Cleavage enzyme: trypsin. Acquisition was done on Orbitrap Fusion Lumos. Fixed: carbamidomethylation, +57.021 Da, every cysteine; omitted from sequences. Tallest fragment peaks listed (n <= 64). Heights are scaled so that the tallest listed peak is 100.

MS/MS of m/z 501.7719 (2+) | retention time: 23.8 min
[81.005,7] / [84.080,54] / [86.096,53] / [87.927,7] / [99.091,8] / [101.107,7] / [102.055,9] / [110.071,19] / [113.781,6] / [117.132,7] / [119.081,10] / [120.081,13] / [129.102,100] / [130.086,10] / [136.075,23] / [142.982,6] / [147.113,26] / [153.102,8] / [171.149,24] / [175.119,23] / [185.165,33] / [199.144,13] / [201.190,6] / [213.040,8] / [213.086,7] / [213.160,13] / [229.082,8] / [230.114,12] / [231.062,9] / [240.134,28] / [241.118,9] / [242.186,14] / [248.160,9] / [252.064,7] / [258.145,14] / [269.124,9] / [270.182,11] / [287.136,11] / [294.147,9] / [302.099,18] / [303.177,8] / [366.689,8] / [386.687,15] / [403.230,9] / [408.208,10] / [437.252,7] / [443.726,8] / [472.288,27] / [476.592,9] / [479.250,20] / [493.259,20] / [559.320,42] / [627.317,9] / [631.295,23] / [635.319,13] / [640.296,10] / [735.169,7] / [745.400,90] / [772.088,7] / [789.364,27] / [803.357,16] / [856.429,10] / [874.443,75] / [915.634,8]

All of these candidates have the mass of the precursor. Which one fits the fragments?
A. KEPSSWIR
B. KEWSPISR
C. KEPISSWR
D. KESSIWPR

KEWSPISR, option B. Number of matched b and y ions: 4 for A, 6 for B, 4 for C and 4 for D.

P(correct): 99%
Peak identities:
84.080	imm(K-NH3)
86.096	imm(L/I)
101.107	a1
102.055	imm(E)
175.119	y1
240.134	b2-H2O
241.118	b2-NH3
258.145	b2
472.288	y4
493.259	parent-NH3++
559.320	y5
745.400	y6
856.429	y7-H2O
874.443	y7